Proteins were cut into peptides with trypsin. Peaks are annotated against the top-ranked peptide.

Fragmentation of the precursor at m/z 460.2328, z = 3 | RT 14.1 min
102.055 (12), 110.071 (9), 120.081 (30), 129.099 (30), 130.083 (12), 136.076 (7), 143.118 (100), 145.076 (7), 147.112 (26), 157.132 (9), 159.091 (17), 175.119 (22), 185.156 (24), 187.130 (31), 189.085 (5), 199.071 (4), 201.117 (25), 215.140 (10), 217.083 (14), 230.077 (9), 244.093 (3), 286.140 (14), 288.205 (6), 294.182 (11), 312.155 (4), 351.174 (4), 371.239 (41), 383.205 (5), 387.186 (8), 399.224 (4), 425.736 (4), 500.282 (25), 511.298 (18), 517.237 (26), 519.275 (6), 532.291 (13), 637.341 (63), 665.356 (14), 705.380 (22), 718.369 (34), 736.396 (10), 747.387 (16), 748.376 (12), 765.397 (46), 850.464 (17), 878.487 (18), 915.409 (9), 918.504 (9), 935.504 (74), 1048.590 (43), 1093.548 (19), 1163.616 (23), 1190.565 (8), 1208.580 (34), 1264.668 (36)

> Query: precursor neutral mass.
1377.677 Da, calculated as (m/z − 1.00728) × 3.

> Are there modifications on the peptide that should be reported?
No, there is none to report.

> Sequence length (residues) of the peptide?
Length: 13 residues.

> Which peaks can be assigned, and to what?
{"147.112": "y1 +K", "294.182": "y2 +F", "665.356": "y5 +EEL", "850.464": "y7 +GK", "425.736": "y7 2+", "1093.548": "y10 +GGE", "1208.580": "y11 +D", "286.140": "b3 +GID", "519.275": "y4-NH3", "1190.565": "y11-H2O", "143.118": "a2", "230.077": "DGG internal", "244.093": "GGE internal", "387.186": "KEE internal", "102.055": "imm(E)", "120.081": "imm(F)"}

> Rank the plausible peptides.
1. GIDGGEGKEELFK (prob. 99%)

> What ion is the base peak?
Peak at m/z 143.118, assigned a2: the first 2 residues (GI), charge 1+, minus CO.

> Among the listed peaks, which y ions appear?
y1, y2, y5, y7, y10 and y11.

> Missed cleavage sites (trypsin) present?
1, located after K8.